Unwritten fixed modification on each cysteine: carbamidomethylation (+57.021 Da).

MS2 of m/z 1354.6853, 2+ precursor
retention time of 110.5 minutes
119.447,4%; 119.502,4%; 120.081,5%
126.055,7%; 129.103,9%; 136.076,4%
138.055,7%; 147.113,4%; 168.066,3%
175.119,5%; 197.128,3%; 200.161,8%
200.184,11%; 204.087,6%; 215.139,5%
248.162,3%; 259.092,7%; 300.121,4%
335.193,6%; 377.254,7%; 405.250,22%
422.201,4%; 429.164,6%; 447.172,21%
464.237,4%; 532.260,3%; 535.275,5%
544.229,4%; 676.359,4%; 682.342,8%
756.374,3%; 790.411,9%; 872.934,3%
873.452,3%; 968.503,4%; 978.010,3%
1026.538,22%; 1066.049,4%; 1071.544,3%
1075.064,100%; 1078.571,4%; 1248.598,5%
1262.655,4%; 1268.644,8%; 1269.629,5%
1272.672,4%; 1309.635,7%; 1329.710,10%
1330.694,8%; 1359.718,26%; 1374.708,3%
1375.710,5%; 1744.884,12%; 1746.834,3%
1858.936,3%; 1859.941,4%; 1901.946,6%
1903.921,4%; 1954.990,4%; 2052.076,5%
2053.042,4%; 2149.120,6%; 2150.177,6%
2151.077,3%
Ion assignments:
147.113	y1 +K
248.162	y2 +T
335.193	y3 +S
464.237	y4 +E
535.275	y5 +A
682.342	y6 +F
1078.571	y10
1262.655	y12 +PS
1359.718	y13 +P
1744.884	y17
872.934	y17^2
1954.990	y19 +PL
978.010	y19^2
2052.076	y20 +P
1026.538	y20^2
2149.120	y21 +P
1075.064	y21^2
447.172	b4
129.103	y1-18
1066.049	y21-18^2
300.121	b3-18
429.164	b4-18
197.128	internal PV
259.092	internal EE
405.250	internal IPPP
120.081	immonium F
Peptide call: STEEIPPPLPSSNPPSPVTVFAESTK [very high]
Modifications: none; Calculated mass: 2707.3592 Da; Intensity explained: 60%; Cleavages seen: 14 of 25; Taxon: Tenebrio molitor; Observed mass: 2707.356 Da; Residues the ladder does not order: S1-E4, P8-L9, P10-N13, P15-S16, P17-V20

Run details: Source organism: Tenebrio molitor. Gonad proteins digested to peptides; EASY-nLC 1200 with C18 trap and 15 cm analytical column, 120-min gradient, Q Exactive HF, data-dependent acquisition. Recorded for this sample: material: ovary; time: 1 days post-eclosion. The digesting enzyme was trypsin. Note that the data were acquired on Q Exactive HF with HCD fragmentation.